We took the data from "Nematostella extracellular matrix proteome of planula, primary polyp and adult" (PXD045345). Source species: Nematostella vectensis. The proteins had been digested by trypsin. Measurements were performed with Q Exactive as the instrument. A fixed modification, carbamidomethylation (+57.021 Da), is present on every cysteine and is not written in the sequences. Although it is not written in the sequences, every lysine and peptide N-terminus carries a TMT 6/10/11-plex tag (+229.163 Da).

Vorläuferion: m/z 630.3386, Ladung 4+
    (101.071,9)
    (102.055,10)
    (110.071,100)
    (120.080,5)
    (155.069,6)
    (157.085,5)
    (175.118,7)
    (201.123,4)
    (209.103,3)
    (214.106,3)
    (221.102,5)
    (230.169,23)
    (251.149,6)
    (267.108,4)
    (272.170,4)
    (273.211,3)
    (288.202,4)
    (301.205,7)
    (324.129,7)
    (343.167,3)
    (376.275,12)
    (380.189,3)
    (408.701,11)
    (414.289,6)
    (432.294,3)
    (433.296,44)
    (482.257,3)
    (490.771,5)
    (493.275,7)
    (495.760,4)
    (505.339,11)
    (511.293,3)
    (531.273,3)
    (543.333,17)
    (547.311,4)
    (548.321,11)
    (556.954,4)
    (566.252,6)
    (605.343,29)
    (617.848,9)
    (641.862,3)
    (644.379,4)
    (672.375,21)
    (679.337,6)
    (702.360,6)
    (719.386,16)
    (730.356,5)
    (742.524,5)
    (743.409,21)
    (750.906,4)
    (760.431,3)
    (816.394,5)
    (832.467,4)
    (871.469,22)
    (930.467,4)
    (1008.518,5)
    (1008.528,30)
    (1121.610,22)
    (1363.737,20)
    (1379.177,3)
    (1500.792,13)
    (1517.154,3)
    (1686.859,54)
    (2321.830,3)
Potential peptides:
1. ALEEAQHLIEHADLNGDGK [confident]
Formula: C103[13C]8H178N28[15N]2O36 | Monoisotopic mass: 2517.3229 Da | Error: +0.9 ppm | Share of listed intensity explained: 79% | Bond coverage: 17 of 18 | Source protein: Reticulocalbin-3 (NEMVEDRAFT_v1g184260, A7S0S7)
Fragment ions: 110.071 [immonium H], 1686.859 [b_13], 433.296 [y_2], 1008.528 [b_7], 605.343 [y_4], 230.169 [tag ion], 871.469 [b_6], 1121.610 [b_8], 743.409 [b_5], 672.375 [b_4], 1363.737 [b_10], 543.333 [b_3], 719.386 [y_5], 1500.792 [b_11], 376.275 [y_1], 548.321 [y_3], 102.055 [immonium E], 101.071 [immonium Q], 617.848 [b_9(2+)], 324.129 [int(HAD)], 301.205 [b_1], 493.275 [int(HLIE)], 414.289 [b_2], 251.149 [int(HL)], 267.108 [int(EH)], 930.467 [y_7-NH3], 644.379 [a_4], 495.760 [b_7-H2O(2+)], 750.906 [b_11(2+)], 832.467 [y_6], 273.211 [a_1], 209.103 [int(HA)], 380.189 [int(IEH)]